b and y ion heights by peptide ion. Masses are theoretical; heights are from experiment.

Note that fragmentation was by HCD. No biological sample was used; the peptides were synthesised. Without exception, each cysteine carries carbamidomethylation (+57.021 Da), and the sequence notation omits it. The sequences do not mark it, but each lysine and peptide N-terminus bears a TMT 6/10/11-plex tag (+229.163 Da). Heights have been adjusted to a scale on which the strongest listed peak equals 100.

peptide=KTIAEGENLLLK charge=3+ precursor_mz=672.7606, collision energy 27
707.919 : 100 [b9²⁺]
489.360 : 62 [y2]
651.377 : 59 [b8²⁺]
764.461 : 54 [b10²⁺]
602.444 : 51 [y3]
376.276 : 44 [y1]
594.355 : 31 [b7²⁺]
501.323 : 26 [b5²⁺]
821.003 : 18 [b11²⁺]
401.284 : 17 [b3²⁺]
436.802 : 11 [b4²⁺]
715.528 : 9 [y4]
529.834 : 7 [b6²⁺]
829.571 : 7 [y5]
1015.635 : 5 [y7]
294.218 : 3 [b1²⁺]
1215.715 : 3 [y9]
344.742 : 2 [b2²⁺]
1001.640 : 2 [b5]
1144.677 : 2 [y8]
1187.704 : 2 [b7]
572.842 : 1 [y8²⁺]
587.428 : 1 [b1]
801.560 : 1 [b3]
872.597 : 1 [b4]

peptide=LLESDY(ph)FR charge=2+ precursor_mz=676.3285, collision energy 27
565.217 : 100 [y3]
343.254 : 84 [b1]
787.440 : 80 [b5]
175.119 : 78 [y1]
585.381 : 48 [b3]
456.338 : 46 [b2]
767.276 : 42 [y5]
1009.403 : 34 [y7]
672.413 : 24 [b4]
1177.538 : 20 [b7]
1030.470 : 17 [b6]
896.319 : 12 [y6]
322.187 : 7 [y2]
680.244 : 5 [y4]

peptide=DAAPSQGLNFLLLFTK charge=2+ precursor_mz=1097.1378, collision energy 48
345.197 : 100 [b1]
416.234 : 70 [b2]
487.271 : 57 [b3]
376.276 : 15 [y1]
856.436 : 14 [b7]
477.323 : 12 [y2]
624.392 : 8 [y3]
671.356 : 7 [b5]
799.415 : 6 [b6]
584.324 : 5 [b4]
1083.563 : 5 [b9]
737.476 : 4 [y4]
969.520 : 3 [b8]
850.560 : 2 [y5]
1230.632 : 1 [b10]

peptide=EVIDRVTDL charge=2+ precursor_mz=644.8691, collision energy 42
458.281 : 100 [b2]
359.213 : 95 [b1]
686.392 : 80 [b4]
571.365 : 68 [b3]
421.750 : 55 [b5²⁺]
579.322 : 55 [b8²⁺]
603.346 : 53 [y5]
247.129 : 23 [y2]
930.525 : 18 [y8]
132.102 : 13 [y1]
521.808 : 13 [b7²⁺]
718.373 : 11 [y6]
831.457 : 8 [y7]
348.177 : 6 [y3]
471.285 : 5 [b6²⁺]
447.245 : 2 [y4]
842.493 : 1 [b5]

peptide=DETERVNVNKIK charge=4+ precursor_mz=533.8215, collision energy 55
345.197 : 100 [b1]
376.276 : 76 [y1]
474.240 : 61 [b2]
575.287 : 38 [b3]
489.360 : 29 [y2]
704.330 : 22 [b4]
430.719 : 7 [b5²⁺]
480.834 : 7 [y4²⁺]
537.275 : 5 [b7²⁺]
423.812 : 4 [y3²⁺]
530.368 : 4 [y5²⁺]
643.831 : 4 [b9²⁺]
587.390 : 3 [y6²⁺]
959.500 : 3 [b6]
1286.654 : 3 [b9]
480.253 : 2 [b6²⁺]

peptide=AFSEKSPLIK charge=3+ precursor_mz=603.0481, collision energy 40
376.276 : 100 [y1]
699.497 : 79 [y4]
301.207 : 48 [b1]
489.360 : 44 [y2]
659.892 : 39 [b8²⁺]
786.529 : 33 [y5]
448.276 : 32 [b2]
554.824 : 30 [b6²⁺]
664.350 : 26 [b4]
511.308 : 21 [b5²⁺]
716.434 : 21 [b9²⁺]
753.968 : 19 [y9²⁺]
602.444 : 16 [y3]
535.308 : 15 [b3]
680.434 : 12 [y8²⁺]
572.397 : 7 [y6²⁺]
636.918 : 6 [y7²⁺]

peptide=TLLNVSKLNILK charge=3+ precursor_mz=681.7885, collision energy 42
376.276 : 100 [y1]
331.218 : 81 [b1]
444.302 : 79 [b2]
489.360 : 69 [y2]
721.461 : 67 [b9²⁺]
671.429 : 60 [b4]
557.386 : 47 [b3]
716.487 : 47 [y4]
607.897 : 41 [b7²⁺]
829.571 : 35 [y5]
770.497 : 33 [b5]
602.444 : 32 [y3]
778.003 : 24 [b10²⁺]
664.439 : 20 [b8²⁺]
743.990 : 20 [y9²⁺]
637.434 : 18 [y7²⁺]
800.532 : 15 [y10²⁺]
686.968 : 14 [y8²⁺]
857.074 : 14 [y11²⁺]
1273.861 : 10 [y7]
834.545 : 5 [b11²⁺]
1486.972 : 5 [y9]

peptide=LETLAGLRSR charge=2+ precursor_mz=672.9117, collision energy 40
814.487 : 100 [b6]
472.297 : 98 [b2]
175.119 : 94 [y1]
343.254 : 84 [b1]
573.345 : 79 [b3]
757.466 : 73 [b5]
686.429 : 58 [b4]
542.340 : 45 [b8²⁺]
262.151 : 41 [y2]
927.571 : 36 [b7]
585.856 : 30 [b9²⁺]
873.526 : 27 [y8]
1002.569 : 25 [y9]
659.395 : 16 [y6]
772.479 : 13 [y7]
418.252 : 5 [y3]
501.788 : 5 [y9²⁺]
386.743 : 3 [y7²⁺]